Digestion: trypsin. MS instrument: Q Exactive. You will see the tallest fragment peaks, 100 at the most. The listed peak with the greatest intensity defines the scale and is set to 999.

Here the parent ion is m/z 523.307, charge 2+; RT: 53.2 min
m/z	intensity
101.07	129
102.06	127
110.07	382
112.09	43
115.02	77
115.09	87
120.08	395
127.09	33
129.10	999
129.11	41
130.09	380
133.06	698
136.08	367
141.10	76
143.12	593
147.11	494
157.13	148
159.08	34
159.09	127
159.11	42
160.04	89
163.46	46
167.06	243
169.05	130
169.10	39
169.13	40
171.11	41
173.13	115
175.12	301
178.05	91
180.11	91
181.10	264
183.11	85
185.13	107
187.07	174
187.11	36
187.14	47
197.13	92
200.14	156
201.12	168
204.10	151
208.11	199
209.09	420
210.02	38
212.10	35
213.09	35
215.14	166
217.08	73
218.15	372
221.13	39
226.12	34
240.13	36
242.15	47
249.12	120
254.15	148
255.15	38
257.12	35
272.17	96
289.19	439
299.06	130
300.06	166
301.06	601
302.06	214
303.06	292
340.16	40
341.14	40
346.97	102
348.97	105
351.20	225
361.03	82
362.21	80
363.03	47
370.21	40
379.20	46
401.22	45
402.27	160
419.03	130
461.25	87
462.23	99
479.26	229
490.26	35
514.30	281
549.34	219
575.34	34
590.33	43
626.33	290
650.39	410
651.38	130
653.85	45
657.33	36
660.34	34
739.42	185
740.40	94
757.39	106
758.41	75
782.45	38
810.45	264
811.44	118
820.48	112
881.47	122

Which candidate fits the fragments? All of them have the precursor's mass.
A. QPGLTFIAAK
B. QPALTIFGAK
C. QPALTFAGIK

A
Matching the b and y ions to the spectrum gives 8 for A, 4 for B and 3 for C.

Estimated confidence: 99%
Fragment annotation: 101.07 a1, 120.08 imm. F, 129.10 y1-H2O, 130.09 y1-NH3, 147.11 y1, 200.14 y2-H2O, 201.12 y2-NH3, 208.11 b2-H2O, 209.09 b2-NH3, 218.15 y2, 226.12 b2, 255.15 a3, 289.19 y3, 362.21 LTF internal, 379.20 b4-NH3, 402.27 y4, 479.26 b5-H2O, 514.30 p-H2O++, 549.34 y5, 626.33 b6-H2O, 650.39 y6, 739.42 b7-H2O, 740.40 b7-NH3, 810.45 b8-H2O, 820.48 y8